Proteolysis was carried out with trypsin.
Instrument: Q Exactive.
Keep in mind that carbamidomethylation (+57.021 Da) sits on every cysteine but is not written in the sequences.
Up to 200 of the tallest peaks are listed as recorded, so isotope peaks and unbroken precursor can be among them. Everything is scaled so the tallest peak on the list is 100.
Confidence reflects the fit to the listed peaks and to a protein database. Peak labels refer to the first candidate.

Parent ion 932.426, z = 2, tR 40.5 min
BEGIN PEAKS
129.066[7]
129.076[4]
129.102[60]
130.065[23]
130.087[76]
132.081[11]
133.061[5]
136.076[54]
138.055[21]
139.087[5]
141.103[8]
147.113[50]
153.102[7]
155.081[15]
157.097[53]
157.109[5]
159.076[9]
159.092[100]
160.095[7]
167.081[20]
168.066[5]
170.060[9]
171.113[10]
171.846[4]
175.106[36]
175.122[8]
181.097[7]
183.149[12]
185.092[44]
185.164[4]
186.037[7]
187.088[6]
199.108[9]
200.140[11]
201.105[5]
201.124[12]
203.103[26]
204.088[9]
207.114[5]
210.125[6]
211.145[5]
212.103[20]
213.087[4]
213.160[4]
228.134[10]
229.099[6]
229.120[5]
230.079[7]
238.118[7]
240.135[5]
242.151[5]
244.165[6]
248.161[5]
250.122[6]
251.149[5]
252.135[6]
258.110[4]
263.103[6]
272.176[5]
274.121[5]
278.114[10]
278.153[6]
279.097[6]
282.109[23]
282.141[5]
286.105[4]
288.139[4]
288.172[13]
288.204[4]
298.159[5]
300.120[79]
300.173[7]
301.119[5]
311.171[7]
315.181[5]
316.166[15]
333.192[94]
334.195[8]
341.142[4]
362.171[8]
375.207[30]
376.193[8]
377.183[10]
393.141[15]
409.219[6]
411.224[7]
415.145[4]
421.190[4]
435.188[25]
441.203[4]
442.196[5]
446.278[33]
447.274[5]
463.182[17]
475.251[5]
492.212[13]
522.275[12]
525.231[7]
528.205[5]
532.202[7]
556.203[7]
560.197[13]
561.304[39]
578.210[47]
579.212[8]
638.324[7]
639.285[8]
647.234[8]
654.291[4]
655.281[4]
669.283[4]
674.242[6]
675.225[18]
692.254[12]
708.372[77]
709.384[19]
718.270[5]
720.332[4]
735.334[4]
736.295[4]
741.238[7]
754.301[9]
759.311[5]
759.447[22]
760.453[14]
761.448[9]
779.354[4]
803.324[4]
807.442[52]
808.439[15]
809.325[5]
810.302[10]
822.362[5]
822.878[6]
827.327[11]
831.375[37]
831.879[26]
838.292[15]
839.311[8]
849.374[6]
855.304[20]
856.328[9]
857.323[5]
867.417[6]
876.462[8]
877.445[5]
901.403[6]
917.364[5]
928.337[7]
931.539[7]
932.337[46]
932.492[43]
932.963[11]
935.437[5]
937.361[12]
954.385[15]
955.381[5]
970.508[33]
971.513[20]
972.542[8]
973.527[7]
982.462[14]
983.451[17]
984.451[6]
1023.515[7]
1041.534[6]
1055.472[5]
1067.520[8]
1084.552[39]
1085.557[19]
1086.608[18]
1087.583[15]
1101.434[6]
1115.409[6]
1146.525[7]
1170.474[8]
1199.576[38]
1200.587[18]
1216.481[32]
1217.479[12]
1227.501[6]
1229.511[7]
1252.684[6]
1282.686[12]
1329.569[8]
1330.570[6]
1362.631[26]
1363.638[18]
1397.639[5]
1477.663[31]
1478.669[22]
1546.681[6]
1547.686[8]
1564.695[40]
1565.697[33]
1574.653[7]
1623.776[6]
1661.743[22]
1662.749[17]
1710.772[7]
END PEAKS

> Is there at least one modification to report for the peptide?
Nope.

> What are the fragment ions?
y1-H2O at 129.10; y1-NH3 at 130.09; imm. Y at 136.08; y1 at 147.11; imm. W at 159.09; imm. W M+1 at 160.10; internal-TP-CO at 171.11; a2 at 175.11; internal-TP-H2O at 181.10; b2-H2O at 185.09; internal-TP at 199.11; internal-DI-CO at 201.12; b2 at 203.10; internal-DI at 229.12; internal-DN at 230.08; internal-FD at 263.10; internal-IW-CO at 272.18; internal-NY at 278.11; internal-DY at 279.10; internal-PSD-H2O at 282.11; b3-H2O at 282.14; internal-PSD at 300.12; internal-IW at 300.17; y2-H2O at 315.18; y2-NH3 at 316.17; y2 at 333.19; y2 M+1 at 334.20; internal-VFD at 362.17; internal-NYV at 377.18; internal-YDN at 393.14; y3 at 446.28; internal-PSDY at 463.18; internal-VFDI at 475.25; internal-DNYV at 492.21; internal-YVFD at 525.23; internal-YDNY at 556.20; y4 at 561.30; internal-PSDYD at 578.21; internal-PSDYD M+1 at 579.21; internal-PSDYDN at 692.25; y5 at 708.37; y6 at 807.44; y6 M+1 at 808.44; y13-H2O++ at 822.36; y13++ at 831.38; y13++ M+1 at 831.88; y7 at 970.51; y7 M+1 at 971.51; y8-NH3 at 1067.52; y8 at 1084.55; y8 M+1 at 1085.56; y9 at 1199.58; y9 M+1 at 1200.59; y10 at 1362.63; y10 M+1 at 1363.64; y11 at 1477.66; y11 M+1 at 1478.67; y12-H2O at 1546.68; y12-NH3 at 1547.69; y12 at 1564.70; y12 M+1 at 1565.70; y13 at 1661.74; y13 M+1 at 1662.75

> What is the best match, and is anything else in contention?
  TTPSDYDNYVFDIWK (prob. 99%)